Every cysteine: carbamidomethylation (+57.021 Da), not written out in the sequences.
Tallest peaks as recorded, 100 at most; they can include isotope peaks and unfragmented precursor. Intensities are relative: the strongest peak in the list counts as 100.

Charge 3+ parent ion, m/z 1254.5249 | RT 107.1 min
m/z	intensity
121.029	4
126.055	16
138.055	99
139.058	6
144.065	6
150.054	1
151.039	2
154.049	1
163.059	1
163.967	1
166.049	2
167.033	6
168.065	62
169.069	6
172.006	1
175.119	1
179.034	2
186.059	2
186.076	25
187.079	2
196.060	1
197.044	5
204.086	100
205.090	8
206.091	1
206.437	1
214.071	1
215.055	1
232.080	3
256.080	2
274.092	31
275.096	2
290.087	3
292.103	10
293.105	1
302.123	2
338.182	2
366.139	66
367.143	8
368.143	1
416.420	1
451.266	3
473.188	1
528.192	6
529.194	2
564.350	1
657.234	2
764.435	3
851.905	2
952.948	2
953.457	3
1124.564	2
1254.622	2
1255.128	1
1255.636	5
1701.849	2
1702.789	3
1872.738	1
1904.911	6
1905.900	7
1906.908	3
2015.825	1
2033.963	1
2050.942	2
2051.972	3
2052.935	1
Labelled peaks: nothing assigned
Candidate: unidentified
Measured neutral mass: 3760.553 Da

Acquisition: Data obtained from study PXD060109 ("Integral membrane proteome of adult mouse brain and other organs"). The material is from Mus musculus. Conditions of this sample: genotype: wild type; material: spleen; extract: integral membrane fraction (carbonate-extracted); time: adult. Cleavage enzyme: trypsin.